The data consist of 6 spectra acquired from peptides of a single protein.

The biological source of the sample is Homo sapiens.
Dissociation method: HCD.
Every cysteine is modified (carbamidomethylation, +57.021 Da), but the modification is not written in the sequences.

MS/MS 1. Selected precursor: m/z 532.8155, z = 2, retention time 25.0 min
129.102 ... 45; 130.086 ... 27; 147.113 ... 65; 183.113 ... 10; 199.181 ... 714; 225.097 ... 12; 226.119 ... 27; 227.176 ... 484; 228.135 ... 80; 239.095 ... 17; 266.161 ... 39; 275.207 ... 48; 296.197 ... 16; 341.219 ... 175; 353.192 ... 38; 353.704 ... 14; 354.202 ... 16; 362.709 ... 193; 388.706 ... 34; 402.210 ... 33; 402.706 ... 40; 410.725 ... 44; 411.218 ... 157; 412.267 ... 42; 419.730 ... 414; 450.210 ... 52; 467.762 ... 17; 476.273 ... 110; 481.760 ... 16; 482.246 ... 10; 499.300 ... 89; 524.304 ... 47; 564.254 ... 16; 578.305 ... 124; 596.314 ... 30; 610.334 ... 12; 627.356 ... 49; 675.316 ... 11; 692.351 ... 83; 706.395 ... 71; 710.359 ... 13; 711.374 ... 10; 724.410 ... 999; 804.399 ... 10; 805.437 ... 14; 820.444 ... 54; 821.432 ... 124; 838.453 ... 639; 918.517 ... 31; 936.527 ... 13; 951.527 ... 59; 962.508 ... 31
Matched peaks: 147.113 = y1 | 275.207 = y2 | 412.267 = y3 | 499.300 = y4 | 627.356 = y5 | 724.410 = y6 | 362.709 = y6^2 | 838.453 = y7 | 419.730 = y7^2 | 476.273 = y8^2 | 227.176 = b2 | 341.219 = b3 | 918.517 = b8 | 129.102 = y1-H2O | 130.086 = y1-NH3 | 610.334 = y5-NH3 | 706.395 = y6-H2O | 353.704 = y6-H2O^2 | 820.444 = y7-H2O | 821.432 = y7-NH3 | 410.725 = y7-H2O^2 | 411.218 = y7-NH3^2 | 467.762 = y8-NH3^2 | 199.181 = a2 | 524.304 = parent-NH3^2 | 225.097 = int(SH) | 226.119 = int(PQ) | 228.135 = int(LN) | 266.161 = int(HK) | 353.192 = int(SHK) | 450.210 = int(PQSH) | 578.305 = int(PQSHK)
Best candidate: LLNPQSHKK (confidence 99%)

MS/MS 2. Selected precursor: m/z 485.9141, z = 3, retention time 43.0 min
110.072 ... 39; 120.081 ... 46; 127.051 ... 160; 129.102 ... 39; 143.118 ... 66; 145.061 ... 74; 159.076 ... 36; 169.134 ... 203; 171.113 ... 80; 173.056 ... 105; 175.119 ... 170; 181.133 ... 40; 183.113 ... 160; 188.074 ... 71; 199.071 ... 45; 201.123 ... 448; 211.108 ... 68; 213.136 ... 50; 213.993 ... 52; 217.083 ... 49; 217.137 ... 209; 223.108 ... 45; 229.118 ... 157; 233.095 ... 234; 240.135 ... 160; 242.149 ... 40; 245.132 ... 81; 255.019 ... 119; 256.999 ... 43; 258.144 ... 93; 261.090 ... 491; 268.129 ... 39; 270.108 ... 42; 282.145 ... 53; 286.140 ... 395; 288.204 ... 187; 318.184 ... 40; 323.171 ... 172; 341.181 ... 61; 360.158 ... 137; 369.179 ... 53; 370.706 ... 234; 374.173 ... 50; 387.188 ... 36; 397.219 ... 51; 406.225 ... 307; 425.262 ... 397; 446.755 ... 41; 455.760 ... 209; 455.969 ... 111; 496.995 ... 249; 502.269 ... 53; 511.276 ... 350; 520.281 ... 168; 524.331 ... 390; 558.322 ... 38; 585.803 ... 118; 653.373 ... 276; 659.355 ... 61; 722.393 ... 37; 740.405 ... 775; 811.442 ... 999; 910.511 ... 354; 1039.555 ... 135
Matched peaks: 175.119 = y1 | 288.204 = y2 | 425.262 = y3 | 213.136 = y3^2 | 524.331 = y4 | 653.373 = y5 | 740.405 = y6 | 370.706 = y6^2 | 811.442 = y7 | 406.225 = y7^2 | 910.511 = y8 | 455.760 = y8^2 | 1039.555 = y9 | 520.281 = y9^2 | 585.803 = y10^2 | 173.056 = b2 | 286.140 = b3 | 318.184 = y5-H2O^2 | 722.393 = y6-H2O | 397.219 = y7-H2O^2 | 446.755 = y8-H2O^2 | 511.276 = y9-H2O^2 | 268.129 = b3-H2O | 145.061 = a2 | 258.144 = a3 | 143.118 = int(VA-CO) | 159.076 = int(AS) | 171.113 = int(VA) | 199.071 = int(SE-H2O) | 201.123 = int(DL-CO) | 217.083 = int(SE) | 217.137 = int(LM-CO) | 229.118 = int(DL) | 233.095 = int(ME-CO) | 245.132 = int(LM) | 261.090 = int(ME) | 360.158 = int(DLM) | 374.173 = int(LME) | 387.188 = int(EVAS) | 110.072 = H immonium
Best candidate: GDLMEVASEVHIR (confidence 99%)

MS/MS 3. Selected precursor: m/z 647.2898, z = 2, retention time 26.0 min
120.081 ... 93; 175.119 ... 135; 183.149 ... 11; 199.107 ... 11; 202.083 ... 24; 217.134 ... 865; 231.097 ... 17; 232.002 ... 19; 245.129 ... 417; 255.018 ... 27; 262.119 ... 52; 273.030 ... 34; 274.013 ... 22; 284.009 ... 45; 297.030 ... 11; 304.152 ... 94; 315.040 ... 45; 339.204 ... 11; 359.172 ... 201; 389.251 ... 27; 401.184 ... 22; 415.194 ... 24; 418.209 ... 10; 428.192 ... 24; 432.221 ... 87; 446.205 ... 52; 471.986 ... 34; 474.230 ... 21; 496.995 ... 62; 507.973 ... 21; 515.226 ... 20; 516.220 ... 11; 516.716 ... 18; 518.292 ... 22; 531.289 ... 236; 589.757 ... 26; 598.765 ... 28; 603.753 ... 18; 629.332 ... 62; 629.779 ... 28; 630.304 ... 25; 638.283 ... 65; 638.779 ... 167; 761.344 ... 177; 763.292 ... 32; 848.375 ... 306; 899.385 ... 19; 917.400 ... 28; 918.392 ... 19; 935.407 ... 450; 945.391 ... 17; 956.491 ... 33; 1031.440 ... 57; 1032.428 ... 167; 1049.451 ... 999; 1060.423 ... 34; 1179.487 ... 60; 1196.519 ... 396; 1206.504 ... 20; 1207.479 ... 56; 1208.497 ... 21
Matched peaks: 175.119 = y1 | 432.221 = y3 | 531.289 = y4 | 761.344 = y6 | 848.375 = y7 | 935.407 = y8 | 1049.451 = y9 | 1196.519 = y10 | 598.765 = y10^2 | 245.129 = b2 | 359.172 = b3 | 446.205 = b4 | 763.292 = b7 | 415.194 = y3-NH3 | 917.400 = y8-H2O | 1031.440 = y9-H2O | 1032.428 = y9-NH3 | 516.220 = y9-H2O^2 | 516.716 = y9-NH3^2 | 1179.487 = y10-NH3 | 589.757 = y10-H2O^2 | 428.192 = b4-H2O | 515.226 = b5-H2O | 217.134 = a2 | 418.209 = a4 | 638.283 = parent-H2O^2 | 638.779 = parent-NH3^2 | 202.083 = int(NS) | 262.119 = int(FN) | 120.081 = F immonium
Best candidate: PFNSSDDVQER (confidence 99%)

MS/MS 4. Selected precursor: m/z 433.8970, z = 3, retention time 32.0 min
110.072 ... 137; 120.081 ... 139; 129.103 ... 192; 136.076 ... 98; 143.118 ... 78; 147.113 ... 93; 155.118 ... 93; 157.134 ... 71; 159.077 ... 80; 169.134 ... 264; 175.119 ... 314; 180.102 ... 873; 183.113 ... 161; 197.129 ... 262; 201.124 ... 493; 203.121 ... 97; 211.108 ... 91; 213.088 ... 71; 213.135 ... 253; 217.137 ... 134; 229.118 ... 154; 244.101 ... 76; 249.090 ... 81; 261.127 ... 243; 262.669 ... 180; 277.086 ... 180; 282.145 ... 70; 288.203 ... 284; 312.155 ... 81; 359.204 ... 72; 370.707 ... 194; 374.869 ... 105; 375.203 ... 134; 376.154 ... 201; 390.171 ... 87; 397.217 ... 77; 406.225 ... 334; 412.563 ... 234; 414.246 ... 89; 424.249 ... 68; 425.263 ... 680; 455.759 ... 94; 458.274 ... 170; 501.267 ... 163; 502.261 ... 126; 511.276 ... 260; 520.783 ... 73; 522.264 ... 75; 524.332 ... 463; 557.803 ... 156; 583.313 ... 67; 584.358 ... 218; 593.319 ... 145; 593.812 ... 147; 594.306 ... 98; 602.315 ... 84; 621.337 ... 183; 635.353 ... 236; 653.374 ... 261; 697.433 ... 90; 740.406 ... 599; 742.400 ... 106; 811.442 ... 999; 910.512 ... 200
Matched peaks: 175.119 = y1 | 288.203 = y2 | 425.263 = y3 | 213.135 = y3^2 | 524.332 = y4 | 262.669 = y4^2 | 653.374 = y5 | 740.406 = y6 | 370.707 = y6^2 | 811.442 = y7 | 406.225 = y7^2 | 910.512 = y8 | 455.759 = y8^2 | 261.127 = b2 | 390.171 = b3 | 397.217 = y7-H2O^2 | 511.276 = y9-H2O^2 | 197.129 = b2-CH4SO | 583.313 = b6-CH4SO | 412.563 = parent-CH4SO^3 | 159.077 = int(AS) | 201.124 = int(EV-CO) | 211.108 = int(EV-H2O) | 229.118 = int(EV) | 249.090 = int(M(ox)E-CO) | 277.086 = int(M(ox)E) | 376.154 = int(M(ox)EV) | 110.072 = H immonium
Best candidate: LM(ox)EVASEVHIR (confidence 99%)

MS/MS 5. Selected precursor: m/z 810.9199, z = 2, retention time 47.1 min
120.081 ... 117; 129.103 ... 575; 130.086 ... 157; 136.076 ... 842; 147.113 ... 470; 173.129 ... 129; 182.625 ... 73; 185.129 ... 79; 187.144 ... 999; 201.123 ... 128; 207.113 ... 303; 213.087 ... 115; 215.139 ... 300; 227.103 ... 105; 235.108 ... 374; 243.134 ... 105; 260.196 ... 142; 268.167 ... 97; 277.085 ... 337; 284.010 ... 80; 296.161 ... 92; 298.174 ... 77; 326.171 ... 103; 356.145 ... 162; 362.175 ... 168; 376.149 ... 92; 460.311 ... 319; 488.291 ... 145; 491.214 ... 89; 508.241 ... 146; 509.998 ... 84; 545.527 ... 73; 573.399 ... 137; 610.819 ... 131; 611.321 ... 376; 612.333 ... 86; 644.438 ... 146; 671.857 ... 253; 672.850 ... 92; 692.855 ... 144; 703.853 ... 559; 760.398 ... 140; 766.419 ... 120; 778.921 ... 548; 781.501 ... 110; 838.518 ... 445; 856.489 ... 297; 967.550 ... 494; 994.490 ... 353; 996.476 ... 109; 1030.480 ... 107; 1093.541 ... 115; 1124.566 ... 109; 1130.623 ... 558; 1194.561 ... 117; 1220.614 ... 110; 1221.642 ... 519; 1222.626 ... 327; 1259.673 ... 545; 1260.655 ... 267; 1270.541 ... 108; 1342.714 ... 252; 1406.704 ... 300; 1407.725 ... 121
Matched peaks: 147.113 = y1 | 260.196 = y2 | 460.311 = y4 | 573.399 = y5 | 644.438 = y6 | 781.501 = y7 | 838.518 = y8 | 967.550 = y9 | 1130.623 = y10 | 1259.673 = y11 | 1406.704 = y12 | 703.853 = y12^2 | 760.398 = y13^2 | 215.139 = b2 | 362.175 = b3 | 491.214 = b4 | 129.103 = y1-H2O | 130.086 = y1-NH3 | 671.857 = y12-CH4SO^2 | 298.174 = b3-CH4SO | 187.144 = a2 | 778.921 = parent-CH4SO^2 | 173.129 = int(LS-CO) | 185.129 = int(AL) | 201.123 = int(LS) | 277.085 = int(M(ox)E) | 136.076 = Y immonium
Best candidate: TIM(ox)EYEGHALSLLK (confidence 99%)

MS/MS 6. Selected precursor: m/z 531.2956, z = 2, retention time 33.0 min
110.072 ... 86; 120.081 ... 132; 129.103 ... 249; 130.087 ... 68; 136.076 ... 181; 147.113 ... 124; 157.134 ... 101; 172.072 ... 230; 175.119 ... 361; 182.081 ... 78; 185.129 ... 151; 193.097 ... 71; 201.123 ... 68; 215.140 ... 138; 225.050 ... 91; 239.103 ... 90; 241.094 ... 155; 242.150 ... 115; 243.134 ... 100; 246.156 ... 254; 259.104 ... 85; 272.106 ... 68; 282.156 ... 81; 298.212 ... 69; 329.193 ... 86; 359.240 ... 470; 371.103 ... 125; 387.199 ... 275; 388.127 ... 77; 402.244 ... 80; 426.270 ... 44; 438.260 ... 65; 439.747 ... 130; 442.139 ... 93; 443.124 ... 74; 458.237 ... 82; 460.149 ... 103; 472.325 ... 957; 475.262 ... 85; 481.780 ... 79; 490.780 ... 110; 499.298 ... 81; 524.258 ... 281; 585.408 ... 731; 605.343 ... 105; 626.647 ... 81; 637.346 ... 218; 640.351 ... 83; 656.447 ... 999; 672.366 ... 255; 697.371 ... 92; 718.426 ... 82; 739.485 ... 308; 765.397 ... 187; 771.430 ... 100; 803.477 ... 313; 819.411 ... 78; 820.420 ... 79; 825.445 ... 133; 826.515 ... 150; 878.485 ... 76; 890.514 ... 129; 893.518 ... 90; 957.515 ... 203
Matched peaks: 175.119 = y1 | 246.156 = y2 | 359.240 = y3 | 472.325 = y4 | 585.408 = y5 | 656.447 = y6 | 803.477 = y7 | 402.244 = y7^2 | 890.514 = y8 | 172.072 = b2 | 259.104 = b3 | 739.485 = y7-CH4SO | 826.515 = y8-CH4SO | 241.094 = b3-H2O | 388.127 = b4-H2O | 460.149 = b5-NH3 | 157.134 = int(AL-CO) | 185.129 = int(AL) | 298.212 = int(ALI)
Best candidate: NGSM(ox)ALIIAR (confidence 99%)

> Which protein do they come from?
Ceramide kinase-like protein (CERKL, Q49MI3).

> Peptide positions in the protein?
LLNPQSHKK (172-180), TIMEYEGHALSLLK (204-217), PFNSSDDVQER (394-404), NGSMALIIAR (452-461), GDLMEVASEVHIR (527-539), LMEVASEVHIR (529-539).

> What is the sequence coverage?
Coverage: 57 of 558 residues, 10%.